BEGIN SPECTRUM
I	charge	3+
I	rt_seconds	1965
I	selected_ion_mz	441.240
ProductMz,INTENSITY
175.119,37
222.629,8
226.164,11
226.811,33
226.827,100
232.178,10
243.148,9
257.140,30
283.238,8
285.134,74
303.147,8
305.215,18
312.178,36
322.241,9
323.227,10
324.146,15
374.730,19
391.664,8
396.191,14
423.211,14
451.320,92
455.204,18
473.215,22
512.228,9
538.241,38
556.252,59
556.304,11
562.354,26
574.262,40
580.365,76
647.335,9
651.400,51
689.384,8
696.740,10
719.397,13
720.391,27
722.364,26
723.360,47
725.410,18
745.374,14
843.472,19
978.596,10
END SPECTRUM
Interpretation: HFSTTPAEK(+304.21)
Probability: 99%
Runners-up: none found
Modifications: a TMTpro tag on K9
Elemental formula: C53[13C]7H93N13[15N]2O18
Bonds covered: 6 of 8
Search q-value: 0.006
Precursor neutral mass: 1320.698 Da
Residues whose order the peaks leave open: H1-F2, S3-T4
Labelled peaks: y1^2+ = 226.164, a2 = 257.140, b2 = 285.134, intact tag = 305.215, y4^2+ = 374.730, y1 = 451.320, b4-18 = 455.204, b4 = 473.215, b5-18 = 556.252, y2-18 = 562.354, b5 = 574.262, y2 = 580.365, y3 = 651.400

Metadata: Peptides were produced with trypsin as the protease. Instrument used: Orbitrap Fusion Lumos.